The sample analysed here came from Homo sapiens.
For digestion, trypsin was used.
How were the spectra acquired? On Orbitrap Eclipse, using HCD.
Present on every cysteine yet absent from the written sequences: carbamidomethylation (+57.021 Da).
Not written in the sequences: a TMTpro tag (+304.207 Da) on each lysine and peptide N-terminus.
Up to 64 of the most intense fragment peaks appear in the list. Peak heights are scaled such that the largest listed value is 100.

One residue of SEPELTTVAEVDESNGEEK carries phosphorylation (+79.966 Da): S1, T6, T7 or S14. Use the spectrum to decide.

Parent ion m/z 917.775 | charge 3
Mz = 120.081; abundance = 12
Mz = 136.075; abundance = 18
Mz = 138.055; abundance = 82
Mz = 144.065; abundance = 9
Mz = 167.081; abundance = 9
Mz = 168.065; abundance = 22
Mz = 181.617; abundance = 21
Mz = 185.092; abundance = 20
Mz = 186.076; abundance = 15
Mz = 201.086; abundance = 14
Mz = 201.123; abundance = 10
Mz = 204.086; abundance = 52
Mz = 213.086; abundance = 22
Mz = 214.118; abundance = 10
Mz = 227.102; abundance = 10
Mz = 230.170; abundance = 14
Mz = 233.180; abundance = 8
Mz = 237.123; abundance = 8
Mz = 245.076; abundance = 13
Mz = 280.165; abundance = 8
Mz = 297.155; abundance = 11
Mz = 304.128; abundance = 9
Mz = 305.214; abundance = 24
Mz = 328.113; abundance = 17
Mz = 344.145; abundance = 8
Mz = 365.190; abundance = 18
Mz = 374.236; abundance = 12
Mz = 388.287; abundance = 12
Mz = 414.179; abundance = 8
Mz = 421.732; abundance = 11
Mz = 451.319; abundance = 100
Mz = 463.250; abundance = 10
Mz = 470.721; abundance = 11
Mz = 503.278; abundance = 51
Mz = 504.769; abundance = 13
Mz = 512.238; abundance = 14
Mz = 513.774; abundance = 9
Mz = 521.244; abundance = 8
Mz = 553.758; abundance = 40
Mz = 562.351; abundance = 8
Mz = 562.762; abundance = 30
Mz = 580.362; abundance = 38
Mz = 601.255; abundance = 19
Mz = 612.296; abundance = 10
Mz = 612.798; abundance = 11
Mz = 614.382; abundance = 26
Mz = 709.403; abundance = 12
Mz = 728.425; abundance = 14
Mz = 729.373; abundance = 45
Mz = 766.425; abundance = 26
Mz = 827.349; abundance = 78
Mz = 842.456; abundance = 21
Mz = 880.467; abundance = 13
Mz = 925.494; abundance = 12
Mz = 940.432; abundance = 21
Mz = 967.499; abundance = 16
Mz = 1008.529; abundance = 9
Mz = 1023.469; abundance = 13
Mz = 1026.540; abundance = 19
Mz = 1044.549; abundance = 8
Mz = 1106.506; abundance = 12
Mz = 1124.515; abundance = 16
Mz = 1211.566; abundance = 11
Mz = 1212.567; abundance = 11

The assignment to S1 agrees with b2+ at 601.255, b4+ at 827.349 and b5+ at 940.432, while the assignment to T6 does not. Fits S1, not T7: b2+ at 601.255, b4+ at 827.349 and b5+ at 940.432. Fits S1, not S14: b2+ at 601.255, b4+ at 827.349 and b5+ at 940.432. It sits on S1: S[Phospho]EPELTTVAEVDESNGEEK.

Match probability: 0.99
Matched peaks: 305.214 whole tag | 344.145 internal-EVD | 451.319 y1+ | 503.278 b2-H3PO4+ | 562.351 y2-H2O+ | 580.362 y2+ | 601.255 b2+ | 709.403 y3+ | 729.373 b4-H3PO4+ | 766.425 y4+ | 827.349 b4+ | 842.456 b5-H3PO4+ | 880.467 y5+ | 940.432 b5+ | 967.499 y6+ | 1023.469 b6-H2O+ | 1044.549 b7-H3PO4+ | 1124.515 b7-H2O+ | 1211.566 y8+ | 1212.567 y8+ M+1